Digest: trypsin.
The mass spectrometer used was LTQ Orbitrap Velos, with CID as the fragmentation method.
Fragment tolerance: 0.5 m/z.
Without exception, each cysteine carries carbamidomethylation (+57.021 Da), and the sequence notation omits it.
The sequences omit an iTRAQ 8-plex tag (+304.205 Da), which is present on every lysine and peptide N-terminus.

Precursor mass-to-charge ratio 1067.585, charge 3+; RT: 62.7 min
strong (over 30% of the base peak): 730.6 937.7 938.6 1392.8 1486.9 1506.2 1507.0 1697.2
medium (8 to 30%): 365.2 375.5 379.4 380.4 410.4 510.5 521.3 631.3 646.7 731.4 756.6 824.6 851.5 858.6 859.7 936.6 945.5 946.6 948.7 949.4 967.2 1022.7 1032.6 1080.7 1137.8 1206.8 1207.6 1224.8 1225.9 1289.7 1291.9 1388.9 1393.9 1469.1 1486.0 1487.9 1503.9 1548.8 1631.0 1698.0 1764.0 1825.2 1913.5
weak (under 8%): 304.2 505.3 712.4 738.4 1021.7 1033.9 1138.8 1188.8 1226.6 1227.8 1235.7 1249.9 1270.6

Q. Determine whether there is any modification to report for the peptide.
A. Nope.

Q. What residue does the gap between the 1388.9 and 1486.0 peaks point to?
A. The difference is 97.1, which corresponds to proline (P), residue mass 97.1.

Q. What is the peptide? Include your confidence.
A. YQDLLISSPALPLPVGSLSSQPESLER (secure, 99%)

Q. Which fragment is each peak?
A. 304.2 (y2) | 712.4 (y6-H2O) | 730.6 (y6) | 731.4 (y6 isotope) | 824.6 (b4) | 858.6 (y7) | 859.7 (y7 isotope) | 937.7 (b5) | 938.6 (b5 isotope) | 945.5 (y8) | 1022.7 (a6) | 1032.6 (y9) | 1137.8 (b7) | 1138.8 (b7 isotope) | 1206.8 (b8-H2O) | 1224.8 (b8) | 1289.7 (y12) | 1388.9 (y13) | 1392.8 (b24++ or b10) | 1486.0 (y14)

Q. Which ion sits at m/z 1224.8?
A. At m/z 1224.8: b8, corresponding to the first 8 residues (YQDLLISS), charge 1+.

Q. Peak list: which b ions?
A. b4, b5, b7 and b8.

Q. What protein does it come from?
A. 2-(3-amino-3-carboxypropyl)histidine synthase subunit 2 (Dph2, Q568Y2, Rattus norvegicus), residues 172 to 198.

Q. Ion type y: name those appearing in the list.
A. y2, y6, y7, y8, y9, y12, y13 and y14.